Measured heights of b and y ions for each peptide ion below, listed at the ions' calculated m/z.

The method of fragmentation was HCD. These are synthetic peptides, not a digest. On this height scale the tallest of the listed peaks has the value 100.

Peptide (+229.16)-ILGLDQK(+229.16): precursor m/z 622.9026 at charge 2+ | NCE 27
343.254 55 b1
376.276 9 y1
456.338 38 b2
504.334 100 y2
513.360 10 b3
619.361 20 y3
626.444 14 b4
732.445 5 y4
741.471 88 b5
789.467 39 y5
902.551 46 y6

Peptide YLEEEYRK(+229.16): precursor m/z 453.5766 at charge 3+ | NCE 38
277.155 5 b2
348.224 33 y3^2+
376.276 36 y1
412.745 20 y4^2+
477.266 24 y5^2+
541.788 100 y6^2+
598.330 67 y7^2+

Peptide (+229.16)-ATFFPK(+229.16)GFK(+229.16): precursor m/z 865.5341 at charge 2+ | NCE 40
301.207 57 b1
376.276 46 y1
402.255 78 b2
517.842 26 y5^2+
523.344 13 y2
549.323 79 b3
575.855 3 b6^2+
580.366 40 y3
591.376 10 y6^2+
604.366 3 b7^2+
664.910 4 y7^2+
696.392 57 b4
715.434 5 y8^2+
793.445 3 b5
937.624 13 y4
1034.676 100 y5
1150.703 9 b6
1181.745 20 y6
1207.724 5 b7
1328.813 9 y7
1354.792 3 b8
1429.861 8 y8

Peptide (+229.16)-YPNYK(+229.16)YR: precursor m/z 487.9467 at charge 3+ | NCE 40
175.119 64 y1
338.182 9 y2
348.224 2 y3^2+
393.234 98 b1
429.755 6 y4^2+
486.777 4 y5^2+
490.286 3 b2
535.303 100 y6^2+
562.829 25 b5^2+
604.329 38 b3
767.393 9 b4
858.503 3 y4
972.546 6 y5
1069.599 24 y6

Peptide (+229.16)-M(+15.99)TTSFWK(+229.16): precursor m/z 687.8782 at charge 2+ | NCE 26
376.276 80 y1
377.206 59 b1
478.253 24 b2
562.355 59 y2
579.301 23 b3
666.333 31 b4
709.423 46 y3
796.456 58 y4
813.401 33 b5
897.503 99 y5
998.551 100 y6

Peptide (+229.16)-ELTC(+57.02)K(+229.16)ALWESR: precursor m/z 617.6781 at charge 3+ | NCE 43
175.119 48 y1
262.151 100 y2
359.213 49 b1
391.194 7 y3
472.297 19 b2
545.820 37 b5^2+
559.830 4 y7^2+
573.345 13 b3
577.273 11 y4
581.339 50 b6^2+
637.881 28 b7^2+
639.845 4 y8^2+
690.357 17 y5
730.920 4 b8^2+
733.375 8 b4
746.911 5 y10^2+
761.394 11 y6
795.442 4 b9^2+
838.958 6 b10^2+
1090.633 2 b5
1118.652 4 y7

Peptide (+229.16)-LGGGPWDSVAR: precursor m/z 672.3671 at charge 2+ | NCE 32
175.119 36 y1
246.156 5 y2
343.254 31 b1
345.224 2 y3
400.276 9 b2
432.257 100 y4
457.297 7 b3
514.319 19 b4
547.283 4 y5
611.371 2 b5
733.363 1 y6
797.451 8 b6
830.416 7 y7
887.437 5 y8
912.478 80 b7
944.458 9 y9
999.510 19 b8
1001.480 49 y10
1098.578 12 b9
1169.615 17 b10